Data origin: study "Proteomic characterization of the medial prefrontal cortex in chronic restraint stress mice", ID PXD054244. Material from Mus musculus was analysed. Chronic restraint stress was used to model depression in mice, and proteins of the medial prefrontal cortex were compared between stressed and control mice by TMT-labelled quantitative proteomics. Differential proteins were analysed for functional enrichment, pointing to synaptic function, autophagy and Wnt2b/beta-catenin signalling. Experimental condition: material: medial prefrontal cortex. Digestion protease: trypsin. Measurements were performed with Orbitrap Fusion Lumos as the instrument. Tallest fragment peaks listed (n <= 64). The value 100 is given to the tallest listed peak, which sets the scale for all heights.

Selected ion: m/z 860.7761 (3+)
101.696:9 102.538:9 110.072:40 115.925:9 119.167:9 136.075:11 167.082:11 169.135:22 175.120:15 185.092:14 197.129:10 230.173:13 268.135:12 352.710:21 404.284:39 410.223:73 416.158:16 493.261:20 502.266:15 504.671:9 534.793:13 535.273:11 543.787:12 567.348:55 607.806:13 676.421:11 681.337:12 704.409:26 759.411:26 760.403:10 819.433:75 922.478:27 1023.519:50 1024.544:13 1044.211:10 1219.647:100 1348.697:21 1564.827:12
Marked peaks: 175.120 y1 +R, 759.411 y6, 922.478 y7 +Y, 1023.519 y8 +T, 1219.647 y10 +PV, 1348.697 y11 +E, 404.284 b1 +[TMTpro]-V, 567.348 b2 +Y, 704.409 b3 +H, 352.710 b3²⁺, 819.433 b4 +D, 410.223 b4²⁺, 502.266 b6²⁺ +PS, 681.337 b9²⁺ +TQE, 493.261 b6-H2O²⁺, 543.787 b7-H2O²⁺, 607.806 b8-H2O²⁺, 676.421 a3, 167.082 int(PS-H2O), 169.135 int(PV-CO), 185.092 int(PS), 197.129 int(PV), 416.158 int(YHD), 110.072 H immonium, 136.075 Y immonium
Match: [TMTpro]-VYHDPSTQEPVTYSQLQQR
Confidence in the match: confident
Modifications: a TMTpro tag on the N-terminus
Theoretical neutral mass: 2579.2941 Da
Intensity explained: 84%
Bonds covered: 11 of 18
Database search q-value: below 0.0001
Taxon: Mus musculus
Neutral mass: 2579.306 Da
Stretches of unproven order: P5-S6, T7-Q8, P10-V11, S14-Q18